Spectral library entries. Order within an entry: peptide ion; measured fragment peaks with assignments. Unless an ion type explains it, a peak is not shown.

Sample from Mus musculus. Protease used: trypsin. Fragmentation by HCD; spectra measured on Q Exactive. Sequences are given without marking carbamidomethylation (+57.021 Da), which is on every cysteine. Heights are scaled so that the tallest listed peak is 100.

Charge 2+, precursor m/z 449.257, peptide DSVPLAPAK
72.0811 = 100 imm(V)
596.3770 = 41 y6+
86.0966 = 32 imm(L/I)
315.2026 = 32 y3+
298.6918 = 27 y6++
70.0654 = 21 imm(P)
284.1240 = 15 b3-H2O+
147.1127 = 14 y1+
203.0664 = 14 b2+
129.1023 = 12 y1-H2O+
386.2401 = 11 y4+
84.0810 = 9 imm(K-NH3)
185.0557 = 7 b2-H2O+
175.0714 = 6 a2+
211.1437 = 6 int. PL
130.0862 = 5 y1-NH3+
183.1492 = 5 int. PL-CO
282.1815 = 4 int. PLA
499.3258 = 4 y5+
88.0395 = 3 a1+
218.1504 = 3 y2+
200.1396 = 3 y2-H2O+
169.0972 = 3 int. AP
141.1021 = 2 int. AP-CO
297.1915 = 2 y3-H2O+
187.1082 = 2 int. SV
379.2338 = 2 int. PLAP
695.4406 = 2 y7+
240.1349 = 1 int. APA
How sure: firm